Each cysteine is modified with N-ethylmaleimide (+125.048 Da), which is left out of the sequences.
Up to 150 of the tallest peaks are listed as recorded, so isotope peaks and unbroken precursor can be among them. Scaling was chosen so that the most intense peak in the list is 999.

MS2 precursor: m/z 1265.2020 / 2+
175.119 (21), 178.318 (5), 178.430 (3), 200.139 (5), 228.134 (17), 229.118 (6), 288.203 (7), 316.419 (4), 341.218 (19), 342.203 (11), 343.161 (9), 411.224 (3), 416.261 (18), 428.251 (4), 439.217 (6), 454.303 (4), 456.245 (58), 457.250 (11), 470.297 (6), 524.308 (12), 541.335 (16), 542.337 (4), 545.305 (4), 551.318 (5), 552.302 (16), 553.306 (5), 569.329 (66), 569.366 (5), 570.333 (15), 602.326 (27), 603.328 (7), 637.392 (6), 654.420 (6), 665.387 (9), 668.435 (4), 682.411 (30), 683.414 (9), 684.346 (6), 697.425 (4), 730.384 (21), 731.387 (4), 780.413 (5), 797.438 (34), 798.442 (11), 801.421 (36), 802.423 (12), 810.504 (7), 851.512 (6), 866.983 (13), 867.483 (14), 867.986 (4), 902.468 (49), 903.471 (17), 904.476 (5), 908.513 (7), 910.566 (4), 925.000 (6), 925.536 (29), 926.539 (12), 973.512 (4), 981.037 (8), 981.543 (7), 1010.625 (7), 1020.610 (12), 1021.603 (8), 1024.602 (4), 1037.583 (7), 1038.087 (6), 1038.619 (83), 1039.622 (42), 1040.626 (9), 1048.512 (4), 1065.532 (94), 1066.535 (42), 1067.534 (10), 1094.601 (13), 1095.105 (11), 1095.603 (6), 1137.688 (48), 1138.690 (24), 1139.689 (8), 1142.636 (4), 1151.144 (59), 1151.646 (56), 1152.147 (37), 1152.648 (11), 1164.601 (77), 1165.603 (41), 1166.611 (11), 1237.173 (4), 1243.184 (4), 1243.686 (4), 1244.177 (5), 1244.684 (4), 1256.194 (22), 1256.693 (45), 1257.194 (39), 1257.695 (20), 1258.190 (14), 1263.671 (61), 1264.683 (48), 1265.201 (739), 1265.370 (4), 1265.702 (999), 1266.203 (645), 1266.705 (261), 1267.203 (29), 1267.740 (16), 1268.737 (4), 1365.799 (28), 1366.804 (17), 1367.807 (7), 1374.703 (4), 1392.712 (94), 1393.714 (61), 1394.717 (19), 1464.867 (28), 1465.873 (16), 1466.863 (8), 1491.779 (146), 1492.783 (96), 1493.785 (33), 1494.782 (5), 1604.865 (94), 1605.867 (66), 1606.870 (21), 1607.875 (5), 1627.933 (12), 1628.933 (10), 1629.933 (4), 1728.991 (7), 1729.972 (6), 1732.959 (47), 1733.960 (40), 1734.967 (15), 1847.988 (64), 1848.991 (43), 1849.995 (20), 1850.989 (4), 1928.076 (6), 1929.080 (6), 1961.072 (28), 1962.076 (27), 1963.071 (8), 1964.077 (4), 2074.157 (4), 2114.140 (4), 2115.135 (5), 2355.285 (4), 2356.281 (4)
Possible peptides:
1. LDINLLDKIVEVVYTAQGEQLR 99%
Elemental formula: C113H189N29O36
Precursor error: +1.8 ppm
Matched intensity: 95%
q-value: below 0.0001
Protein: Exportin-1 (emb, Q9TVM2)
Measured neutral mass: 2528.389 Da
Matched peaks: 175.119 y1 | 288.203 y2 | 416.261 y3 | 545.305 y4 | 602.326 y5 | 730.384 y6 | 801.421 y7 | 902.468 y8 | 1065.532 y9 | 1164.601 y10 | 1392.712 y12 | 1491.779 y13 | 1604.865 y14 | 1732.959 y15 | 866.983 y15^2 | 1847.988 y16 | 1961.072 y17 | 981.037 y17^2 | 2074.157 y18 | 1037.583 y18^2 | 1094.601 y19^2 | 1151.144 y20^2 | 229.118 b2 | 342.203 b3 | 456.245 b4 | 569.329 b5 | 682.411 b6 | 797.438 b7 | 925.536 b8 | 1038.619 b9 | 1137.688 b10 | 1365.799 b12 | 1464.867 b13 | 1627.933 b14 | 1728.991 b15 | 1928.076 b17 | 2114.140 b19 | 2355.285 b21 | 1048.512 y9-17 | 1374.703 y12-18 | 1142.636 y20-17^2 | 439.217 b4-17 | 551.318 b5-18 | 552.302 b5-17 | 665.387 b6-17 | 780.413 b7-17 | 908.513 b8-17 | 1020.610 b9-18 | 428.251 a4 | 541.335 a5 | 654.420 a6 | 1010.625 a9 | 1256.194 precursor-18^2 | 1256.693 precursor-17^2 | 1265.201 precursor^2 | 200.139 IN-28 internal | 228.134 IN internal | 341.218 INL internal | 343.161 DIN internal | 454.303 INLL internal | 470.297 LLDK internal | 457.250 b4+i | 542.337 a5+i | 553.306 b5-17+i | 570.333 b5+i | 603.328 y5+i | 683.414 b6+i | 731.387 y6+i | 798.442 b7+i | 802.423 y7+i | 867.483 y15^2+i | 867.986 y15^2+2i | 903.471 y8+i | 904.476 y8+2i | 926.539 b8+i | 981.543 y17^2+i | 1038.087 y18^2+i | 1039.622 b9+i | 1040.626 b9+2i | 1066.535 y9+i | 1067.534 y9+2i | 1095.105 y19^2+i | 1095.603 y19^2+2i | 1138.690 b10+i | 1139.689 b10+2i | 1151.646 y20^2+i | 1152.147 y20^2+2i | 1152.648 y20^2+3i | 1165.603 y10+i | 1166.611 y10+2i | 1257.194 precursor-17^2+i | 1257.695 precursor-17^2+2i | 1258.190 precursor-17^2+3i | 1265.702 precursor^2+i | 1266.203 precursor^2+2i | 1266.705 precursor^2+3i | 1366.804 b12+i | 1367.807 b12+2i | 1393.714 y12+i | 1394.717 y12+2i | 1465.873 b13+i | 1492.783 y13+i | 1493.785 y13+2i | 1494.782 y13+3i | 1605.867 y14+i | 1606.870 y14+2i | 1607.875 y14+3i | 1628.933 b14+i | 1629.933 b14+2i | 1733.960 y15+i | 1734.967 y15+2i | 1848.991 y16+i | 1849.995 y16+2i | 1850.989 y16+3i | 1929.080 b17+i | 1962.076 y17+i | 1963.071 y17+2i | 1964.077 y17+3i | 2115.135 b19+i | 2356.281 b21+i

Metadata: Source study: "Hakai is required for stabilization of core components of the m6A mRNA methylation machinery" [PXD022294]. The analysed material came from Drosophila melanogaster. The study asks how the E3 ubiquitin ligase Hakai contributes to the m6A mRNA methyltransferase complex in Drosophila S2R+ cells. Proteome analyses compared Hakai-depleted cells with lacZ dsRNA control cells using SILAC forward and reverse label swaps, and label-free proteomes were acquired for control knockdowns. Conditions of this sample: strain: S2R+; material: cells; genotype: control knockdown (lacZ dsRNA). Peptides were produced with trypsin as the protease. The mass spectrometer used was Q Exactive Plus, with HCD as the fragmentation method.